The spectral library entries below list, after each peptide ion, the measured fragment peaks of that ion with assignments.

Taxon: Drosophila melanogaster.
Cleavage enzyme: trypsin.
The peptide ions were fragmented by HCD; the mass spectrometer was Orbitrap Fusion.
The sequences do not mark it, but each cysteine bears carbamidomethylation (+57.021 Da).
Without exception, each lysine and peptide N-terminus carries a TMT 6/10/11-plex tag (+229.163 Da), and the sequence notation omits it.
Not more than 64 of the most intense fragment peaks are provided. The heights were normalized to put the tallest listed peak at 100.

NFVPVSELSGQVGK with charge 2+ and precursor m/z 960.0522
136.076 5
138.055 5
176.632 3
204.087 7
204.809 3
227.957 15
230.170 44 cleaved tag
257.024 4
284.160 3 int(PVS)
316.218 5 a1
344.213 45 b1
376.276 13 y1
413.203 9 int(PVSE)
433.297 32 y2
463.286 36 a2
491.281 100 b2
526.288 5 int(PVSEL)
532.367 15 y3
562.354 27 a3
590.350 68 b3
665.382 3 y11(2+)
672.606 4
717.447 17 y5
759.432 4
786.470 8 b5
798.398 4
804.477 22 y6
873.503 6 b6
915.999 4
917.561 9 y7
951.054 6 precursor-H2O(2+)
1002.549 6 b7
1012.064 4
1046.601 7 y8
1133.638 9 y9
1311.750 8 y11-H2O
1312.733 5 y11-NH3
1329.756 77 y11
1428.819 6 y12
1491.499 5
1507.302 3
1555.446 5
1575.893 5 y13
1602.891 3
1706.003 4
1760.975 5
1761.973 11
Conf.: 0.99

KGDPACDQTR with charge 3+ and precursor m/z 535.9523
113.715 4
121.481 4
139.903 4
141.102 4
158.092 4 y1-NH3
175.119 18 y1
194.244 4
202.893 4
227.963 18
230.170 10 cleaved tag
239.963 4
244.514 4
254.135 4
276.166 5 y2
280.219 8
294.218 5 b1(2+)
299.061 9
322.125 4
331.241 4
344.249 22
380.241 100 b3(2+)
404.226 24 y3
428.767 6 b4(2+)
464.286 8 b5(2+)
527.378 4
532.377 4
544.302 9 b6(2+)
568.408 5
601.350 7
601.815 16 b7(2+)
602.349 12
604.361 12
605.357 7
688.841 10
724.361 11
726.367 10
826.305 5
847.371 66 y7
975.406 7
1124.456 5
Conf.: 0.99

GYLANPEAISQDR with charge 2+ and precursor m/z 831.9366
110.071 9
112.087 7 imm(R-NH3)
115.087 12
120.081 20
133.043 9
138.055 23
147.112 10
156.076 8
175.119 100 y1
186.076 11
188.159 10
204.087 9
204.134 14
216.098 9 int(SQ)
227.103 15 int(PE)
227.956 16
227.966 11
230.170 76 cleaved tag
259.196 9 a1
267.134 9
273.119 15 y2-NH3
285.144 8
287.191 27 b1
290.145 9 y2
298.139 21 int(PEA)
313.140 8
376.276 20
390.202 14
411.223 9 int(PEAI)
419.225 9
422.261 32 a2
450.254 51 b2
490.265 10
490.318 8
505.236 11 y4
518.260 44
535.344 12 a3
563.338 40 b3
606.380 8 a4
634.376 38 b4
645.377 13
688.372 9
689.357 24 y6
725.303 15
741.338 7
748.361 8
748.418 81 b5
758.462 16
823.422 10 precursor-NH3(2+)
872.547 12
904.388 11
915.451 40 y8
970.617 8
974.515 16 b7
1012.469 12 y9-NH3
1029.496 16 y9
1045.550 18 b8
1100.524 23 y10
1213.619 14 y11
1433.701 17
1488.728 10
1504.738 33
1505.734 52
1507.745 19
Conf.: 0.99

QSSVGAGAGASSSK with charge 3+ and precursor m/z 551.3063
110.071 9
133.043 5
147.076 19 int(SS-CO)
155.081 7
157.061 10 int(SS-H2O)
175.071 5 int(SS)
176.159 5
186.087 28 int(GAG)
198.087 5 int(GAS-H2O)
216.098 8 int(GAS)
227.959 7
229.129 10
230.170 46 cleaved tag
257.645 7
257.662 6
266.650 5
287.002 5
301.178 13
302.186 5
307.179 8
344.695 36
358.228 16 b1
362.203 5
366.216 7
376.275 63 y1
380.213 22
394.726 17
399.718 11
408.724 37
421.240 5
435.237 7
445.260 14 b2
463.307 78 y2
463.748 13
475.272 11
475.344 18
492.297 5
504.297 7 a3
514.283 16 b3-H2O
532.293 52 b3
532.329 6 y3-H2O
586.375 5
601.350 7
603.329 8
603.366 12 a4
603.402 5
613.350 16 b4-H2O
619.362 10 y4-H2O
631.361 36 b4
637.371 98 y4
660.350 8
670.373 6 b5-H2O
688.382 100 b5
704.450 9
708.408 15 y5
731.424 20 a6
747.419 7 y6-H2O
759.419 45 b6
765.429 38 y6
788.404 5
816.441 99 b7
859.483 7 a8
887.480 17 b8
944.501 21 b9
Conf.: 0.99